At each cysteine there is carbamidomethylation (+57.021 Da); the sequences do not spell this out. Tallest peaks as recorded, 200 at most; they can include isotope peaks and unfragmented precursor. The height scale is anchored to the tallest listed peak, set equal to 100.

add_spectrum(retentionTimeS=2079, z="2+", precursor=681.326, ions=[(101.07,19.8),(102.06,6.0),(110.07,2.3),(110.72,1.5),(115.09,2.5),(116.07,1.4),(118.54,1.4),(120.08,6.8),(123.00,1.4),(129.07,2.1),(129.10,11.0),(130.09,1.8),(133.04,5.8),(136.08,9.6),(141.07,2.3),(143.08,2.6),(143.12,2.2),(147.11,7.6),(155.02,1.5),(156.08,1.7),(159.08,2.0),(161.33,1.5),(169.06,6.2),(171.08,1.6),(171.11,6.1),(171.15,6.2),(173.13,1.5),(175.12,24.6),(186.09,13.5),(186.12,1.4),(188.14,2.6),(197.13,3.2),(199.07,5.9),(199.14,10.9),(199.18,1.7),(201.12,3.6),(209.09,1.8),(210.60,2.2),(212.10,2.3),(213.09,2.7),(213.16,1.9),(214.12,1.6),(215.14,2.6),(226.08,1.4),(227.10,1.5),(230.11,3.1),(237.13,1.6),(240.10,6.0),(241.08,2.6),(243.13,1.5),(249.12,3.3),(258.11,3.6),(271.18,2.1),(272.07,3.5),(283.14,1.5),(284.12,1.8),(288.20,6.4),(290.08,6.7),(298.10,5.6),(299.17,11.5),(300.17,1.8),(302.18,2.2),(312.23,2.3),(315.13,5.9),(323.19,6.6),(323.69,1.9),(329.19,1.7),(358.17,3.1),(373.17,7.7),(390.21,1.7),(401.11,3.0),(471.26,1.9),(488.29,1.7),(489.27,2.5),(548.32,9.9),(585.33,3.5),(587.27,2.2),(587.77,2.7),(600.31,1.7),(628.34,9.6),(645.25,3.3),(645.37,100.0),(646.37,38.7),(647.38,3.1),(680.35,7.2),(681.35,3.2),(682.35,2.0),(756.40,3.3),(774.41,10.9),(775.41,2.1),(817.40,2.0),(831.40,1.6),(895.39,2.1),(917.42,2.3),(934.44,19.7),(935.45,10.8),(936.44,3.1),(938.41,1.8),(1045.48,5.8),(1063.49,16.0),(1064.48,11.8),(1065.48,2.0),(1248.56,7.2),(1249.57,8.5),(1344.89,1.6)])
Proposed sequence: IGQECEPPYIR, 0.90
Elemental formula: C59H92N16O19S | Calculated mass: 1360.6445 Da | Bonds covered: 9 of 10 | From protein: Plastid lipid-associated protein/fibrillin conserved domain-containing protein (PTTT1_LOCUS49506, A0A8J9TF31) | Position in protein: 180-190 | Species: Phaeodactylum tricornutum | Order not shown by the fragments: P8-Y9
Ion assignments: 175.12 (y1 +R); 288.20 (y2 +I); 548.32 (y4 +PY); 645.37 (y5 +P); 323.19 (y5(2+)); 774.41 (y6 +E); 934.44 (y7 +C); 1063.49 (y8 +E); 1248.56 (y10 +GQ); 171.11 (b2 +IG); 299.17 (b3 +Q); 628.34 (y5-NH3); 756.40 (y6-H2O); 917.42 (y7-NH3); 1045.48 (y8-H2O); 587.27 (y9-H2O(2+)); 587.77 (y9-NH3(2+)); 143.12 (a2); 271.18 (a3); 186.09 (int(GQ)); 209.09 (int(EP-H2O)); 227.10 (int(EP)); 230.11 (int(QE-CO)); 240.10 (int(QE-H2O)); 258.11 (int(QE)); 272.07 (int(EC-H2O)); 290.08 (int(EC)); 315.13 (int(GQE)); 358.17 (int(PPY)); 471.26 (int(PPYI)); 101.07 (imm. Q); 102.06 (imm. E); 133.04 (imm. C(cam)); 136.08 (imm. Y); 300.17 (b3 M+1); 323.69 (y5(2+) M+1); 646.37 (y5 M+1); 647.38 (y5 M+2); 775.41 (y6 M+1); 935.45 (y7 M+1); 936.44 (y7 M+2); 1249.57 (y10 M+1)

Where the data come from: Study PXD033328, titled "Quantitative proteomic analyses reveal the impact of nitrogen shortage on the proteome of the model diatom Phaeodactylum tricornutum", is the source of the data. The biological source of the sample is Phaeodactylum tricornutum. Conditions of this sample: strain: Pt1 CCMP2561; material: cells; time: 7 days. The sample was digested using trypsin. Instrument: Q Exactive HF (fragmentation by HCD).